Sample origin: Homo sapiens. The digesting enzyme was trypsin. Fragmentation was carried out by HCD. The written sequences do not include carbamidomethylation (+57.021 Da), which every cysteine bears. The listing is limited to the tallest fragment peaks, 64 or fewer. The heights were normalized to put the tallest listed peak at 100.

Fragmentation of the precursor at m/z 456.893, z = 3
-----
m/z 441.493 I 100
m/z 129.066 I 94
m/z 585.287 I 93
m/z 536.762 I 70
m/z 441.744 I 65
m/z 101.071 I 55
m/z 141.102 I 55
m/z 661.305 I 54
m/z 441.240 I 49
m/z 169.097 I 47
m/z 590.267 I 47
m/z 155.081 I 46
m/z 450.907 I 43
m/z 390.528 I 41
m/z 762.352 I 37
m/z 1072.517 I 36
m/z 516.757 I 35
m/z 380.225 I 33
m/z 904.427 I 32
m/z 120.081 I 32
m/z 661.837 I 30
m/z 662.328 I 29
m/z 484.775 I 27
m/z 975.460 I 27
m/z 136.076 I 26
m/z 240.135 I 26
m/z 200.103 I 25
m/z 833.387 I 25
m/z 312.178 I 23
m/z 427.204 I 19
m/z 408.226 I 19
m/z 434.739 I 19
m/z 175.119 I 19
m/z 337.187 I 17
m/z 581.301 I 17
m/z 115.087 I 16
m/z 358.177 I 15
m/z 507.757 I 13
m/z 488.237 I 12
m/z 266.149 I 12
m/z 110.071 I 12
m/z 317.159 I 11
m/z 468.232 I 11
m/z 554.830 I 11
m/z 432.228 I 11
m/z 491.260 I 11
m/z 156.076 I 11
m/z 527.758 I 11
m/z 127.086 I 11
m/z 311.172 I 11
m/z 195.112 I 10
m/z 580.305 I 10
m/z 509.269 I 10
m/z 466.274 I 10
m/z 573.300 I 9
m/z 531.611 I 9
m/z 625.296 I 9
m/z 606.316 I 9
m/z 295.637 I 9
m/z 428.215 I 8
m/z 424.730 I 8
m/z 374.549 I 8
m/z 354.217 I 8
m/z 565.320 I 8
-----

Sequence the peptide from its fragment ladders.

The precursor at m/z 456.893 with charge 3+ has a neutral mass of 1367.657 Da.

y series, C-terminal residue first, counted from water plus a proton (19.018):
y1 156.076: +137.058 = H
y2 312.178: +156.102 = R
y3 427.204: +115.026 = D
y4 590.267: +163.063 = Y
y5 661.305: +71.038 = A
y6 762.352: +101.047 = T
y7 833.387: +71.035 = A
y8 904.427: +71.040 = A
y9 975.460: +71.033 = A
y10 1072.517: +97.057 = P
Subtract the last y ion from the whole peptide (MH+): 296.15 = a stretch that the mass alone does not identify

b-ion ladder, read starting at the N-terminus, from a single proton (1.007):
b? 129.066: +128.059 = tentatively Q, or A + G, order unknown
b? 200.103: +71.037 = A

Given the precursor mass, the b ion at 200.103 and the y ion at 1072.517 break bonds that are 97.05 apart: P

That gives {128.059}APPAAATAYDRH; these steps do not settle the rest.

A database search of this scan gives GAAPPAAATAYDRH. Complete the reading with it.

The gap of 128.059 is GA, calculated 128.059.
The peptide's calculated mass is 1367.658 Da.

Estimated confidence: very strong, 99%
Interpreted peaks:
101.071: a2
110.071: immonium H
129.066: b2
136.076: immonium Y
141.102: int AP-CO
156.076: y1
169.097: int AP
195.112: int PP
200.103: b3
240.135: int AAP
266.149: int APP
295.637: y4 2+
311.172: int PAAA
312.178: y2
337.187: int AAPP
390.528: y11 3+
408.226: int PPAAA
427.204: y3
488.237: y9 2+
509.269: int PPAAAT
527.758: y10-H2O 2+
536.762: y10 2+
585.287: y11 2+
590.267: y4
661.305: y5
762.352: y6
833.387: y7
904.427: y8
975.460: y9
1072.517: y10